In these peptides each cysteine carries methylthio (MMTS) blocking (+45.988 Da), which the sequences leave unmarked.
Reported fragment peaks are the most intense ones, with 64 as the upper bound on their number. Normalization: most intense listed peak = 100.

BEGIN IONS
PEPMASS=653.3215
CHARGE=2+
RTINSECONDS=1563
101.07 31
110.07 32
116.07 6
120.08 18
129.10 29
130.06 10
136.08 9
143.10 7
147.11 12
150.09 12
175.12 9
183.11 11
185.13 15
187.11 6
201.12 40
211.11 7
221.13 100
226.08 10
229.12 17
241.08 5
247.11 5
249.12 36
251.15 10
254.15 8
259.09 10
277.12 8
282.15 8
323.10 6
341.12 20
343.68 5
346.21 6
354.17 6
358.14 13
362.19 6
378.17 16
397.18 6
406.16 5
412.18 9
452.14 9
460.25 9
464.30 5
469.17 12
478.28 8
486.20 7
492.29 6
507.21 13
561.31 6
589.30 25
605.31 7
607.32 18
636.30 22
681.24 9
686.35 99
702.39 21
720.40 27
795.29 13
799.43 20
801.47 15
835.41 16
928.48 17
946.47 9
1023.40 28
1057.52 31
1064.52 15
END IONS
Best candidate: TFEELPENAQK
Probability: 99%
Theoretical neutral mass: 1304.6248 Da; Error: +2.8 ppm; Order not fixed by the main ion series: T1-F2, A9-Q10
Matched peaks:
- a2, 221.13
- y6, 686.35
- b2, 249.12
- y9, 1057.52
- Q immonium, 101.07
- y1-H2O, 129.10
- y5, 589.30
- y7, 799.43
- F immonium, 120.08
- y8, 928.48
- b3, 378.17
- b4, 507.21
- y1, 147.11
- y4, 460.25
- internal PENA, 412.18
- y3, 346.21
- internal FEE, 406.16
- y6++, 343.68

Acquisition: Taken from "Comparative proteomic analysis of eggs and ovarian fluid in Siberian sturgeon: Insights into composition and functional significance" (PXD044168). Material from Acipenser baerii was analysed. Digestion was done with trypsin. Spectrometer: Orbitrap Exploris 480.